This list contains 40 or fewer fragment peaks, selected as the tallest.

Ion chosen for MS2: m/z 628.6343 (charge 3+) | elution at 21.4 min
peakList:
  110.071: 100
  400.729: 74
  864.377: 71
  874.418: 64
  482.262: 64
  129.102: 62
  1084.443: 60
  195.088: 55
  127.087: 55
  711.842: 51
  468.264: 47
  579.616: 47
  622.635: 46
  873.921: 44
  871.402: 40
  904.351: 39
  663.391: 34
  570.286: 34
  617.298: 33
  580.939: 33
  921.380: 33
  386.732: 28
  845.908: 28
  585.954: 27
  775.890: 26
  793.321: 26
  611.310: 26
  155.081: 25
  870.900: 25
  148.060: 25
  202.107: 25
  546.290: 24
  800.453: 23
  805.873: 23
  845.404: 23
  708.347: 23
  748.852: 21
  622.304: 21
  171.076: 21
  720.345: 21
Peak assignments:
m/z 110.071: immonium H
m/z 148.060: y1
m/z 195.088: b2
m/z 400.729: b7++
m/z 482.262: b8++
m/z 546.290: b9++
m/z 622.635: precursor-H2O+++
m/z 663.391: b6
m/z 711.842: b12++
m/z 775.890: b13++
m/z 793.321: y7
m/z 800.453: b7
m/z 845.404: y14++
m/z 845.908: y14++ iso1
m/z 873.921: y15++
m/z 874.418: y15++ iso1
m/z 904.351: y8-NH3
m/z 921.380: y8
m/z 1084.443: y9
Candidate peptides:
1. HGKVLQHYQESDKGEE - 99%
Calculated monoisotopic mass: 1882.8810 Da
Error: +0.1 ppm
Backbone bonds with an ion: 9 of 15
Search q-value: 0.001
From protein: Mitochondrial carrier homolog 2 (MTCH2, Q9Y6C9)
Protein positions: 88-103
Residues the ladder does not order: K3-Q6, E10-D12, G14-E15

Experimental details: Derived from Homo sapiens. Take into account that no protease digestion was applied to these peptides. Spectra were recorded on Orbitrap Fusion Lumos using HCD fragmentation.